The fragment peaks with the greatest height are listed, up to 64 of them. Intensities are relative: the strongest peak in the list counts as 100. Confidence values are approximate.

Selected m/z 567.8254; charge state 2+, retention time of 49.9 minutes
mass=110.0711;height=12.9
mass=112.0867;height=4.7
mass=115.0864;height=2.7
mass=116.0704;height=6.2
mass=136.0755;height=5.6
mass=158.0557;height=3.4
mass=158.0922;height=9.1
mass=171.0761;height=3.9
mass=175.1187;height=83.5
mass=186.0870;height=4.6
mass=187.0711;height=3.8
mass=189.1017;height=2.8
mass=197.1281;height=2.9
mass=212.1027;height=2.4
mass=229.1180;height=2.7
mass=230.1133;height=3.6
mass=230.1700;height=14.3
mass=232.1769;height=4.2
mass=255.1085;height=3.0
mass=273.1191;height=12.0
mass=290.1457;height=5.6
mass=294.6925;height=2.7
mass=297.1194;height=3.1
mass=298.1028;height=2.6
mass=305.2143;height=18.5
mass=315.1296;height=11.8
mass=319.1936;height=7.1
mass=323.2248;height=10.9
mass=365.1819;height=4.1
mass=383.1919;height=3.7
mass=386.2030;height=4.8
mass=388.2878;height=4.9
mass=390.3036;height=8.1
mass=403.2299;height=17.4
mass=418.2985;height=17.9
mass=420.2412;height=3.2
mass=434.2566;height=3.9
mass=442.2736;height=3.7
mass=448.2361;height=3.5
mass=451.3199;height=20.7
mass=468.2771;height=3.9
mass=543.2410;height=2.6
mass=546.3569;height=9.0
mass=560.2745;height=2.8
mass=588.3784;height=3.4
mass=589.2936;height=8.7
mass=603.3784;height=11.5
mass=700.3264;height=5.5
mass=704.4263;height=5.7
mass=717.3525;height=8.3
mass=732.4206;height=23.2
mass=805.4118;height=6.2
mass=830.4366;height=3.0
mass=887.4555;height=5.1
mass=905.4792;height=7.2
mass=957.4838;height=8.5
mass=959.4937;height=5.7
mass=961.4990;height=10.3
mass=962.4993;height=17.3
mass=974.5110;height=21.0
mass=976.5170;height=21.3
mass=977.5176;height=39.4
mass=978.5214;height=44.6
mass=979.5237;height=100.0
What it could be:
#1 [TMTpro]-LQGEIDR [0.90]
#2 [TMTpro]-LQGELDR [0.05]
Modifications: a TMTpro tag on the N-terminus
Calculated monoisotopic mass: 1133.6365 Da
Explained intensity: 37%
Peak identities (best match): y(1) (175.12); y(2) (290.15); y(3) (403.23); y(5) (589.29); y(6) (717.35); b(1) (418.30); b(2) (546.36); b(3) (603.38); b(4) (732.42); y(1)-NH3 (158.09); y(2)-NH3 (273.12); y(3)-NH3 (386.20); y(6)-NH3 (700.33); a(1) (390.30); a(4) (704.43); internal QGE-H2O (297.12); internal QGE (315.13); immonium R-NH3 (112.09); intact tag (305.21)

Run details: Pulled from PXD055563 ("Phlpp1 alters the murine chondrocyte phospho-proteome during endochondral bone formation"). The material is from Mus musculus. Recorded for this sample: material: chondrocytes; extract: total protein (unenriched); fraction: 07. For digestion, trypsin was used. Instrument: Orbitrap Fusion Lumos.